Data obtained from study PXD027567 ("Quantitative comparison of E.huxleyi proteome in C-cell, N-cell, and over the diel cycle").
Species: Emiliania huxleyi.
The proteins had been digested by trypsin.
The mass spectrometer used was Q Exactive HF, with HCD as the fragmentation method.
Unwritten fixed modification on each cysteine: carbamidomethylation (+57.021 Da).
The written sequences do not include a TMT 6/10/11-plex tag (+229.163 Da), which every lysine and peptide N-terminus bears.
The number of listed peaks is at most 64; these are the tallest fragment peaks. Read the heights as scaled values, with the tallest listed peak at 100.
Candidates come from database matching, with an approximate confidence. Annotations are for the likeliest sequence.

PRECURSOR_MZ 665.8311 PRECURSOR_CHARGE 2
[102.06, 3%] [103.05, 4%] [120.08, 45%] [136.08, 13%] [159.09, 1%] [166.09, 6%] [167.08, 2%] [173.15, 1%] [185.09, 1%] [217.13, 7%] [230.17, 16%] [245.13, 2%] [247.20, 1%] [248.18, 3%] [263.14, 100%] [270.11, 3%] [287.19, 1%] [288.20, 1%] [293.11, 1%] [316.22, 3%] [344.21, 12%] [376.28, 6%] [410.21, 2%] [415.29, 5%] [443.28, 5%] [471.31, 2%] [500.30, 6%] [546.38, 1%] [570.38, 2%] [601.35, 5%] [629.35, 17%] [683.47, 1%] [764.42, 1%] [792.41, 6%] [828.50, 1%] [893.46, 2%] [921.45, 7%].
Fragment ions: 263.14 -> y2, 120.08 -> imm(F), 629.35 -> b4, 230.17 -> tag ion, 136.08 -> imm(Y), 344.21 -> b1, 921.45 -> b6, 500.30 -> b3, 792.41 -> b5, 166.09 -> y1, 415.29 -> a2, 601.35 -> a4, 443.28 -> b2, 316.22 -> a1, 102.06 -> imm(E), 893.46 -> a6, 245.13 -> y2-H2O, 410.21 -> y3, 293.11 -> int(EY), 764.42 -> a5
Peptide: NVGEYEFPF, very high
Modified residues: only the fixed ones | Formula: C61[13C]4H88N11[15N]O18 | Calculated mass: 1329.6444 Da | Mass error: +2.4 ppm | Intensity explained: 86% | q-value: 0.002 | Measured neutral mass: 1329.648 Da